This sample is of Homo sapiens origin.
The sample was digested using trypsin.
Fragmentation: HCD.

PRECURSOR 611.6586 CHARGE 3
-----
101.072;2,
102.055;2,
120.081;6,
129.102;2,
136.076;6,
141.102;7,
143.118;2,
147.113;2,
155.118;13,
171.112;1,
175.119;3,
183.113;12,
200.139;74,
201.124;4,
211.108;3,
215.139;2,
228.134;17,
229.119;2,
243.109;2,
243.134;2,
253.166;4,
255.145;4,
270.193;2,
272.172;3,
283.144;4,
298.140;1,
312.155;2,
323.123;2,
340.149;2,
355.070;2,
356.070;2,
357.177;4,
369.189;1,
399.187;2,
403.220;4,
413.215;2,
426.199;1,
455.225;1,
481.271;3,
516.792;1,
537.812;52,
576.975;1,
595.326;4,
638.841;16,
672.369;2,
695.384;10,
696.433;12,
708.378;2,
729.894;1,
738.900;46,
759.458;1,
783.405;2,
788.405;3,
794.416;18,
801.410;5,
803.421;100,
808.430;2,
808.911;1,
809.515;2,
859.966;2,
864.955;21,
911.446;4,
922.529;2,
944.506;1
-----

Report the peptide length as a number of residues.
16 amino acid residues.

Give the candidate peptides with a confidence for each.
1. NIESLSDLRPPPQNPR	high

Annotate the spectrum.
* 175.119 = y1 +R
* 272.172 = y2 +P
* 708.378 = y6
* 403.220 = y7²⁺ +P
* 481.271 = y8²⁺ +R
* 537.812 = y9²⁺ +L
* 595.326 = y10²⁺ +D
* 638.841 = y11²⁺ +S
* 695.384 = y12²⁺ +L
* 738.900 = y13²⁺ +S
* 803.421 = y14²⁺ +E
* 859.966 = y15²⁺ +I
* 228.134 = b2 +NI
* 357.177 = b3 +E
* 255.145 = y2-NH3
* 369.189 = y3-NH3
* 788.405 = y7-NH3
* 944.506 = y8-NH3
* 729.894 = y13-H2O²⁺
* 794.416 = y14-H2O²⁺
* 211.108 = b2-NH3
* 340.149 = b3-NH3
* 426.199 = b4-H2O
* 200.139 = a2
* 183.113 = int SL-H2O
* 201.124 = int SL
* 215.139 = int IE-CO
* 229.119 = int DL
* 243.109 = int QN
* 243.134 = int IE
* 270.193 = int LR
* 101.072 = immonium Q
* 102.055 = immonium E